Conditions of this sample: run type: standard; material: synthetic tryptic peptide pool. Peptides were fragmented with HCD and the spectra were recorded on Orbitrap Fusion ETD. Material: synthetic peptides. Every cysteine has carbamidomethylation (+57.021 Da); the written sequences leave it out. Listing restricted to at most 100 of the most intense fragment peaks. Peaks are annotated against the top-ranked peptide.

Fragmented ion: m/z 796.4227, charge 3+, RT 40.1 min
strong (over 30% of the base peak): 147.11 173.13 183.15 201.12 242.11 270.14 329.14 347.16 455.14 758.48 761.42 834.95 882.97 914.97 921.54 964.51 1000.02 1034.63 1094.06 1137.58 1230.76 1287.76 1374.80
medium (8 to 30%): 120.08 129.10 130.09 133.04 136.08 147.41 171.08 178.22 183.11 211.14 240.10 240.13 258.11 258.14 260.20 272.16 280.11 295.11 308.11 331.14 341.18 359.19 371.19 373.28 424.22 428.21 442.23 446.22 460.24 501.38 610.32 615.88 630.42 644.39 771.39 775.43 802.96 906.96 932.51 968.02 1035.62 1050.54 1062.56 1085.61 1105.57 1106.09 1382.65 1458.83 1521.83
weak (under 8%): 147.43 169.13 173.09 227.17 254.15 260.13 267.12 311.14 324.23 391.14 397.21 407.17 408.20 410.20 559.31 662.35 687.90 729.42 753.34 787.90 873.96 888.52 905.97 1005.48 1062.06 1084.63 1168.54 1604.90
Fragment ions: y1 147.11, y2 260.20, y3 373.28, y4 501.38, y5 630.42, y6 758.48, y7 921.54, y8 1034.63, y10 1230.76, y10^2 615.88, y11 1287.76, y11^2 644.39, y12 1374.80, y12^2 687.90, y13 1521.83, y13^2 761.42, y14^2 834.95, y15^2 914.97, y16^2 964.51, y17^2 1000.02, y18^2 1050.54, y19^2 1094.06, y20^2 1137.58, b2 201.12, b5 460.24, b6 559.31, y1-H2O 129.10, y1-NH3 130.09, y13-CH4SO^2 729.42, y14-CH4SO 1604.90, y14-CH4SO^2 802.96, y15-CH4SO^2 882.97, y15-H2O^2 905.97, y16-CH4SO^2 932.51, y17-CH4SO^2 968.02, y19-CH4SO^2 1062.06, y20-CH4SO^2 1105.57, b2-H2O 183.11, b3-H2O 270.14, b4-H2O 371.19, b5-H2O 442.23, a2 173.13, internal-TA 173.09, internal-LL 227.17, internal-QE-H2O 240.10, internal-EK-H2O 240.13, internal-SGP 242.11, internal-GPV 254.15, internal-QE 258.11, internal-EK 258.14, internal-STA 260.13, internal-FM(ox)-CO 267.12, internal-TAV 272.16, internal-CF-CO 280.11, internal-FM(ox) 295.11, internal-CF 308.11, internal-AVC 331.14, internal-SGPV 341.18, internal-SSTA 347.16, internal-STAV 359.19, internal-VCF 407.17, internal-CFM(ox) 455.14, imm. F 120.08, imm. C(cam) 133.04, imm. Y 136.08, y19-CH4SO^2 iso1 1062.56
Sequence: ISSTAVCFM(ox)SGPVLYQEKLLK
ID confidence: 0.90
Mods: oxidation on M9 | Elemental formula: C107H175N25O32S2 | Mass error: +7.8 ppm | Bonds covered: 19 of 20 | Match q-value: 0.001 | Neutral mass: 2386.246 Da